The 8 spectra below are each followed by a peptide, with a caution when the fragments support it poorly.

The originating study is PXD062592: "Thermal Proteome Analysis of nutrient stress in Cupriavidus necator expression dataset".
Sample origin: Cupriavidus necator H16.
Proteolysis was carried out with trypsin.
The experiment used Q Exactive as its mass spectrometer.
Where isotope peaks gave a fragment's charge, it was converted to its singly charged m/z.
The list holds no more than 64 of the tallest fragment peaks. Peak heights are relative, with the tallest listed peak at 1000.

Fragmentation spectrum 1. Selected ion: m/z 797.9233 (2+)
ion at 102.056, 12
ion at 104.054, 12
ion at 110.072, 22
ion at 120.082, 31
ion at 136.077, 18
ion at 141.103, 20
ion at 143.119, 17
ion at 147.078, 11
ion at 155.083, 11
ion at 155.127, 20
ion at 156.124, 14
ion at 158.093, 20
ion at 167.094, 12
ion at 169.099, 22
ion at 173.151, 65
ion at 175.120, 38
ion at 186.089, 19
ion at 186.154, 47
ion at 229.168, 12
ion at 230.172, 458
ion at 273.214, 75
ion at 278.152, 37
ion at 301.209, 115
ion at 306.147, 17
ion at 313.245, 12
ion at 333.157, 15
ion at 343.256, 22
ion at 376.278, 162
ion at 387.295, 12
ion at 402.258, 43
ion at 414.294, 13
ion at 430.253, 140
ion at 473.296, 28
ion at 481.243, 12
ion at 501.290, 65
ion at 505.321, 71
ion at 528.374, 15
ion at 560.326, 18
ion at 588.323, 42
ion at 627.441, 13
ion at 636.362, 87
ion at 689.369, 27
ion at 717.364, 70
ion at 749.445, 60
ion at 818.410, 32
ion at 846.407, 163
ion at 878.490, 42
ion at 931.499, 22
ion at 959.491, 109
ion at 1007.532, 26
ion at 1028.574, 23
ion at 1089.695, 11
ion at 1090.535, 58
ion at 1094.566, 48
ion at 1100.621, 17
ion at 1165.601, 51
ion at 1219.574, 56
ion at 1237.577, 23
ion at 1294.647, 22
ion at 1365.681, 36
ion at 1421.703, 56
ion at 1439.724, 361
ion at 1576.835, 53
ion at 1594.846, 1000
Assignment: [TMT6plex]-AEASEELMEK[TMT6plex] [secure, 99%]
Labelled peaks: 1594.846 precursor, 230.172 tag ion, 846.407 b6, 376.278 y1, 430.253 b2, 301.209 b1, 959.491 b7, 636.362 y3, 273.214 a1, 505.321 y2, 717.364 b5, 501.290 b3, 749.445 y4, 1090.535 b8, 1219.574 b9, 1165.601 y8, 1094.566 y7, 402.258 a2, 588.323 b4, 878.490 y5, 818.410 a6, 473.296 a3, 689.369 a5, 1007.532 y6, 1294.647 y9, 931.499 a7, 560.326 a4, 104.054 M immonium, 102.056 E immonium

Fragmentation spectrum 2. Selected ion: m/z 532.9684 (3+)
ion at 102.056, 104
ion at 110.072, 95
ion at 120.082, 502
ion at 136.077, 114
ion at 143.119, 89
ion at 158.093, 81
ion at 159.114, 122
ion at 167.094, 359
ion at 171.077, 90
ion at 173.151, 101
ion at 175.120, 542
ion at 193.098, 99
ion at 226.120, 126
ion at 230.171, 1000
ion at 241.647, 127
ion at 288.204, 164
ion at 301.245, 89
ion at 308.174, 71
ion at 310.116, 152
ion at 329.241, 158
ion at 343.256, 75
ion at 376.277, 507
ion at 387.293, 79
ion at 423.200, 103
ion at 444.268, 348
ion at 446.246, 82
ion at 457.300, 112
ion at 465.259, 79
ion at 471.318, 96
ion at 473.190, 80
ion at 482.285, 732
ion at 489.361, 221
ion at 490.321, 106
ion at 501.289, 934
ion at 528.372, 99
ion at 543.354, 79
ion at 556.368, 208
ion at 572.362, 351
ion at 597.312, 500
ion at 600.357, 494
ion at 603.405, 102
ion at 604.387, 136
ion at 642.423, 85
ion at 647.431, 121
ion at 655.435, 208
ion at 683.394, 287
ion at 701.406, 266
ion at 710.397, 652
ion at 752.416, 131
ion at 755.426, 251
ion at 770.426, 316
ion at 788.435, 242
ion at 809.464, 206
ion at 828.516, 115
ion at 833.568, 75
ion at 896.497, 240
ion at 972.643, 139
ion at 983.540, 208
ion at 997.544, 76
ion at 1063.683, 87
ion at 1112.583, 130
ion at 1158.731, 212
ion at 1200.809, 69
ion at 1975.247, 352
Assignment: [TMT6plex]-VDGVTSVIDH[Carbamidomethyl]LR [probable, 90%]
Labelled peaks: 230.171 tag ion, 501.289 b3, 482.285 y3, 710.397 y5, 175.120 y1, 597.312 y4, 600.357 b4, 572.362 a4, 444.268 b2, 770.426 b6-H2O, 683.394 b5-H2O, 701.406 b5, 788.435 b6, 896.497 y7, 809.464 y6, 288.204 y2, 329.241 b1, 310.116 int. DH[Carbamidomethyl], 241.647 y3^2, 423.200 int. IDH[Carbamidomethyl], 110.072 H immonium, 301.245 a1, 158.093 y1-NH3, 465.259 y3-NH3, 997.544 y8, 308.174 int. H[Carbamidomethyl]L

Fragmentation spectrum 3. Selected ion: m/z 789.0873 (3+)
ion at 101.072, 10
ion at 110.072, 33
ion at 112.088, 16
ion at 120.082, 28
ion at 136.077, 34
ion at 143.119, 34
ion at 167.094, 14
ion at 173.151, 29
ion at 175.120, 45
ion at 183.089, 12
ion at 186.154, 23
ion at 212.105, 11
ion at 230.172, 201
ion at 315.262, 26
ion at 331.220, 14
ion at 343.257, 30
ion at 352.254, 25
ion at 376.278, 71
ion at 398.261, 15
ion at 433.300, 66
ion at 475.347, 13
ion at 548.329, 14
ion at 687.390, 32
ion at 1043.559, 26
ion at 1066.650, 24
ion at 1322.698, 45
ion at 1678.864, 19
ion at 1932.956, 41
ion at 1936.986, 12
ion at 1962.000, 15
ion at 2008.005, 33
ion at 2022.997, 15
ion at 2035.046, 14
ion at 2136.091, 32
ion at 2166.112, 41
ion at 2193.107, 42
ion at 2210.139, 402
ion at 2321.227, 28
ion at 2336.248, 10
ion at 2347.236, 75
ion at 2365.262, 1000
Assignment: [TMT6plex]-LTQDQLDNFRQ[Deamidated]EVDGK[TMT6plex] [uncertain, 50%]; or [TMT6plex]-LTQDQLDN[Deamidated]FRQEVDGK[TMT6plex] [outside chance, 20%]
The doubt is over which residue is modified.
Labelled peaks under the best match: 2365.262 precursor, 230.172 tag ion, 376.278 y1, 433.300 y2, 1322.698 y9, 1932.956 b14, 687.390 b4, 343.257 b1, 120.082 F immonium, 315.262 a1, 1043.559 b7, 1678.864 y12, 112.088 R-NH3 immonium, 2022.997 y15, 548.329 y3, 101.072 Q immonium

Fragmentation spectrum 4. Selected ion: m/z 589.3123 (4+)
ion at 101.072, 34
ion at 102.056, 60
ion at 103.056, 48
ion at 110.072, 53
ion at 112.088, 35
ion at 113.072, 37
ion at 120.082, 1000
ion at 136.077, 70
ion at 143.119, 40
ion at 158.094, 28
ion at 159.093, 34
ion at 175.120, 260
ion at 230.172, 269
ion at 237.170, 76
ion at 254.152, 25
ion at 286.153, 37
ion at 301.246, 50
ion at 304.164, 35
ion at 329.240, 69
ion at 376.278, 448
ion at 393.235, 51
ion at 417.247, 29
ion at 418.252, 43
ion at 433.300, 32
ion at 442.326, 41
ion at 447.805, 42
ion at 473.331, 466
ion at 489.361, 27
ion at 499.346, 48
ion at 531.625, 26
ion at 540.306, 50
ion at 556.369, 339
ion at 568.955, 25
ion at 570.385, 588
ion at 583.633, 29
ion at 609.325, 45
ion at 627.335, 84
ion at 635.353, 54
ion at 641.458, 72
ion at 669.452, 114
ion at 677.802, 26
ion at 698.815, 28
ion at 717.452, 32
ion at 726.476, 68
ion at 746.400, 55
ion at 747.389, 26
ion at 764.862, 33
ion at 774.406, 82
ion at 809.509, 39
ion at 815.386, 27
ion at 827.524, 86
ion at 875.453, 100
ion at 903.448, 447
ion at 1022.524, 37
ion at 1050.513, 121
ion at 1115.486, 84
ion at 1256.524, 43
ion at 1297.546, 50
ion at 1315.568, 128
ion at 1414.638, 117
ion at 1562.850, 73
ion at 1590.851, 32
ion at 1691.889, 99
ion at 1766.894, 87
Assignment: [TMT6plex]-VLGGLGTLVAEGGAQEAFLER plus a calcium ion in place of two protons (+37.947 Da), site not determined [probable, 90%]
Labelled peaks: 120.082 F immonium, 556.369 b4, 230.172 tag ion, 175.120 y1, 1315.568 y12, 1414.638 y13, 669.452 b5, 827.524 b7, 1562.850 a15, 641.458 a5, 329.240 b1, 726.476 b6, 102.056 E immonium, 635.353 y5, 301.246 a1, 1297.546 y12-H2O, 499.346 b3, 442.326 b2, 809.509 b7-H2O, 286.153 y2-H2O, 112.088 R-NH3 immonium, 304.164 y2, 101.072 Q immonium, 1590.851 b15, 417.247 y3, 698.815 y13-H2O^2, 158.094 y1-NH3

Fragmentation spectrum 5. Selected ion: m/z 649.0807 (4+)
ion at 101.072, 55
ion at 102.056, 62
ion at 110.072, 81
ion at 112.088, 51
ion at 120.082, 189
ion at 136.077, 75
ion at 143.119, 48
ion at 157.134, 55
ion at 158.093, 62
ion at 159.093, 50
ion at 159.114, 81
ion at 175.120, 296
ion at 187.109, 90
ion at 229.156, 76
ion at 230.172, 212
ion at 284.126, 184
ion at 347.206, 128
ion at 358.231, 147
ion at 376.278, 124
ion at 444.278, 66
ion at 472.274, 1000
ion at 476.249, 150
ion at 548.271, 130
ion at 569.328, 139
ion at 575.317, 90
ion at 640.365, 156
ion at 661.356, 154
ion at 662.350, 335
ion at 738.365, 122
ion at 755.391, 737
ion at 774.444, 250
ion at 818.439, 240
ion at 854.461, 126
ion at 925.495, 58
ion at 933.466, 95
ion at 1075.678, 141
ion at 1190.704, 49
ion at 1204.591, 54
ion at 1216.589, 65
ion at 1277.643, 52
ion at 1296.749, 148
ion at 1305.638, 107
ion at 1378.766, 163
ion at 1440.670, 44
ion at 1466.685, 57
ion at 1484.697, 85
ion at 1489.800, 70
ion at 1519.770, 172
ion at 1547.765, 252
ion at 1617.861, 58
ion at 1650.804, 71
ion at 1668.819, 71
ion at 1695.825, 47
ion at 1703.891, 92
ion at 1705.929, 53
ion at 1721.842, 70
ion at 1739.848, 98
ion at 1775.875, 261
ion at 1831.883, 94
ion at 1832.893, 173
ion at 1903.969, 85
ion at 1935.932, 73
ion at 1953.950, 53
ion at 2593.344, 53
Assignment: [TMT6plex]-QNPADVAALSALEIDGVSVEATR, carrying a calcium ion in place of two protons (+37.947 Da) at an undetermined site [probable, 90%]
Labelled peaks: 472.274 b2, 755.391 b5, 662.350 y6, 175.120 y1, 1775.875 b15, 1547.765 b13, 818.439 y8, 230.172 tag ion, 284.126 int. PAD, 1832.893 b16, 1519.770 a13, 640.365 b4, 476.249 y4, 358.231 b1, 569.328 b3, 347.206 y3, 854.461 b6, 738.365 b5-NH3, 1739.848 y17, 933.466 y9, 187.109 int. VS, 575.317 y5, 1484.697 y14, 159.114 int. VS-CO, 1935.932 y19-H2O, 1668.819 y16, 1650.804 y16-H2O, 1721.842 y17-H2O, 444.278 a2, 102.056 E immonium, 158.093 y1-NH3, 925.495 b7, 1466.685 y14-H2O, 101.072 Q immonium, 1953.950 y19, 112.088 R-NH3 immonium

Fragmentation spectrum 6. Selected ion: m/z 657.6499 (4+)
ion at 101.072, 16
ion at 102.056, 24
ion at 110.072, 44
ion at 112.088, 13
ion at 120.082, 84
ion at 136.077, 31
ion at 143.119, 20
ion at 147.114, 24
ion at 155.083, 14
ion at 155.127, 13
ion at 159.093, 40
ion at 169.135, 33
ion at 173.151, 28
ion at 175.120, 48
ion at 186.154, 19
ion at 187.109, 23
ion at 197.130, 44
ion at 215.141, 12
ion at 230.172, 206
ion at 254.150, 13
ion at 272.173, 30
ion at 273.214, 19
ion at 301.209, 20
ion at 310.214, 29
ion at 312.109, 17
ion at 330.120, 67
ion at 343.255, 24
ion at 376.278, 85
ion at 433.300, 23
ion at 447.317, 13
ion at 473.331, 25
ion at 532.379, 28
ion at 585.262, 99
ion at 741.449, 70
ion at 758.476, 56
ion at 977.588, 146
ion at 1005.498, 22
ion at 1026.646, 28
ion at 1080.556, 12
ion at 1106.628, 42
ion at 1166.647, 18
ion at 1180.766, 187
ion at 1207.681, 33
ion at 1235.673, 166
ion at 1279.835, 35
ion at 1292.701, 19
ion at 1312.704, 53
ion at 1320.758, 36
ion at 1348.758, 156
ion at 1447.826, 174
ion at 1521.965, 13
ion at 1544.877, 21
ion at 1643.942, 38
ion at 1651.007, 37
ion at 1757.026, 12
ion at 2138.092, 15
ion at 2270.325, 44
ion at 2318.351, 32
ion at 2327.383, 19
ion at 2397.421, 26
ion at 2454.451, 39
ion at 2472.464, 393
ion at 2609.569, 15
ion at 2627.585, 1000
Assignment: [TMT6plex]-AGK[TMT6plex]FDEEIVPVLIPQ[Deamidated]RK[TMT6plex] [probable, 95%]
Labelled peaks: 2627.585 precursor, 230.172 tag ion, 1180.766 y8, 1447.826 b9, 1235.673 b7, 1348.758 b8, 977.588 b5, 376.278 y1, 120.082 F immonium, 741.449 y4-NH3, 758.476 y4, 1106.628 b6, 1643.942 b11, 1651.007 y12, 1320.758 a8, 1279.835 y9, 1207.681 a7, 310.214 int. IVP, 532.379 y2, 102.056 E immonium, 1544.877 b10, 301.209 b1, 2327.383 y16, 273.214 a1, 1521.965 y11, 112.088 R-NH3 immonium, 1757.026 b12

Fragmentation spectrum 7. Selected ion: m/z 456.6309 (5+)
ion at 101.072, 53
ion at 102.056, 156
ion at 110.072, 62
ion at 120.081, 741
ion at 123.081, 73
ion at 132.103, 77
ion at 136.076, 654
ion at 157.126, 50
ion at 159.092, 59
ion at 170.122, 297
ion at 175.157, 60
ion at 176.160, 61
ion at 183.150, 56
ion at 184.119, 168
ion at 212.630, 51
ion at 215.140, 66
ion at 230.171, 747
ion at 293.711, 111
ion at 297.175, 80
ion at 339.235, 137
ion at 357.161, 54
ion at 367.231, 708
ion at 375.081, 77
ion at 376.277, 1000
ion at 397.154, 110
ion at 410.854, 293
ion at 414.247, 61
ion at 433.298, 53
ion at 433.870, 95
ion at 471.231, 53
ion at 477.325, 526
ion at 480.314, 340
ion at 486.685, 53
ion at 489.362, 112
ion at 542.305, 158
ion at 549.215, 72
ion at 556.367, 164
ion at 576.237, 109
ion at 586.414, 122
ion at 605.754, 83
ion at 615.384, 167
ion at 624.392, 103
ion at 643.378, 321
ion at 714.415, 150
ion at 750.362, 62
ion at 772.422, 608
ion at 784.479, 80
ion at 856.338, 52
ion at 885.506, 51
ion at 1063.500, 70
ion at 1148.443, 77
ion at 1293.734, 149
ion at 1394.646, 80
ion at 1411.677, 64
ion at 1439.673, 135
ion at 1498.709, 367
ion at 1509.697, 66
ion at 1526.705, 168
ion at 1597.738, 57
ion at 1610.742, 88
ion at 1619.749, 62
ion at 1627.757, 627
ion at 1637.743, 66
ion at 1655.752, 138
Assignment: [TMT6plex]-HLYEIASETQSEFTK[TMT6plex] and a calcium ion in place of two protons (+37.947 Da), position not fixed by the fragments [probable, 90%]
Labelled peaks: 376.277 y1, 230.171 tag ion, 120.081 F immonium, 367.231 b1, 136.076 Y immonium, 1627.757 a12, 772.422 b4, 477.325 y2, 1498.709 a11, 480.314 b2, 643.378 b3, 184.119 b1^2, 1526.705 b11, 615.384 a3, 102.056 E immonium, 1655.752 b12, 339.235 a1, 1439.673 b10, 624.392 y3, 1394.646 y10, 1637.743 b12-H2O, 1411.677 a10, 110.072 H immonium, 1619.749 y12-NH3, 101.072 Q immonium, 885.506 b5

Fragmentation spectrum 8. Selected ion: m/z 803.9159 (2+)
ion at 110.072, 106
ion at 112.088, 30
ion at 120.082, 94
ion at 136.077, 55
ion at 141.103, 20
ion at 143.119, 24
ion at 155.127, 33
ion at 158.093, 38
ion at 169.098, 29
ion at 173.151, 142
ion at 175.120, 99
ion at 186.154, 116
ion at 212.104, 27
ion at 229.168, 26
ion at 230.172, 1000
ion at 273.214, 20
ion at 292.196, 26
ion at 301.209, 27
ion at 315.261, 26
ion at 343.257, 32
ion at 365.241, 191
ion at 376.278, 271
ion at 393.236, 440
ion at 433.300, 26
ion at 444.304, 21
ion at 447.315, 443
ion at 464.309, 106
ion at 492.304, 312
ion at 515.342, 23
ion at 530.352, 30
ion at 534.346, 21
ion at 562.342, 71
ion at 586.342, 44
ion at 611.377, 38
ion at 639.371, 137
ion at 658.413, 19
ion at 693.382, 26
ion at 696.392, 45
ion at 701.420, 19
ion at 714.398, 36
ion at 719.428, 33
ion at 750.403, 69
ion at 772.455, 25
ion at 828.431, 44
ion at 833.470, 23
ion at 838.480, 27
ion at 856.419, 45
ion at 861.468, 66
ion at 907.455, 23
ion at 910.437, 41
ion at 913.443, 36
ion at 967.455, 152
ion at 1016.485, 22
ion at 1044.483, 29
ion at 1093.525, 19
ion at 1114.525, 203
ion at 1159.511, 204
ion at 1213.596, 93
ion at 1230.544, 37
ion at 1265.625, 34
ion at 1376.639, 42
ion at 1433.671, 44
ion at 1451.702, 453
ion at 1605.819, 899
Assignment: [TMT6plex]-YVFGC[Carbamidomethyl]GMDAK[TMT6plex] picked at isotope +1 [secure, 99%]
Labelled peaks: 230.172 tag ion, 1605.819 precursor, 447.315 y2, 393.236 b1, 492.304 b2, 376.278 y1, 1159.511 b8, 1114.525 y8, 365.241 a1, 967.455 y7, 639.371 b3, 464.309 a2, 120.082 F immonium, 1213.596 y9, 562.342 y3, 750.403 y5, 136.077 Y immonium, 856.419 b5, 696.392 b4, 828.431 a5, 910.437 y6, 611.377 a3, 1230.544 b9, 913.443 b6, 1044.483 b7, 693.382 y4, 1016.485 a7